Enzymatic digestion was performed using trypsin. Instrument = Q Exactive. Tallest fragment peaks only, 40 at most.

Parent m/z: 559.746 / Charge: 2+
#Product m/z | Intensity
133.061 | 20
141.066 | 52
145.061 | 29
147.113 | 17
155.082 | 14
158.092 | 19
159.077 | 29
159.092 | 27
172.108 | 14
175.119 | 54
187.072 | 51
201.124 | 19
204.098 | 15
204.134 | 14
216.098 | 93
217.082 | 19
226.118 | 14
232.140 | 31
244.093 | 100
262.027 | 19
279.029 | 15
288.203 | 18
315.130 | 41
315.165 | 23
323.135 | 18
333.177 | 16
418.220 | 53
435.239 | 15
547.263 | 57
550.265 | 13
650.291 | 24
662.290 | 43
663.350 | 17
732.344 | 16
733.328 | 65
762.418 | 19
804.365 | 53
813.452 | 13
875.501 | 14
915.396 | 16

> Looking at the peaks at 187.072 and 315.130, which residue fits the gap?
Here the gap is 128.058, a match for glutamine (Q) with its residue mass of 128.059.

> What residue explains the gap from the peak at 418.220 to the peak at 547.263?
Gap 129.043: glutamate (E), residue mass 129.043.

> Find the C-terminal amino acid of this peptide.
The residue is arginine (R).

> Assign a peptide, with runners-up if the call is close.
ADQAAN(deam)EWGR - 0.99

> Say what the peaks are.
175.12 = y1, 232.14 = y2, 418.22 = y3, 547.26 = y4, 662.29 = y5, 733.33 = y6, 804.37 = y7, 187.07 = b2, 315.13 = b3, 158.09 = y1-17, 323.14 = y5-17(2+), 915.40 = y8-17, 159.08 = a2, 216.10 = int(DQ-28), 244.09 = int(DQ), 159.09 = Imm-W

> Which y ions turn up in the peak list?
y1, y2, y3, y4, y5, y6 and y7.

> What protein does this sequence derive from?
Serum amyloid A protein (SAA1, P19857), residues 84 to 93; it is shared, with other genes numbering 8.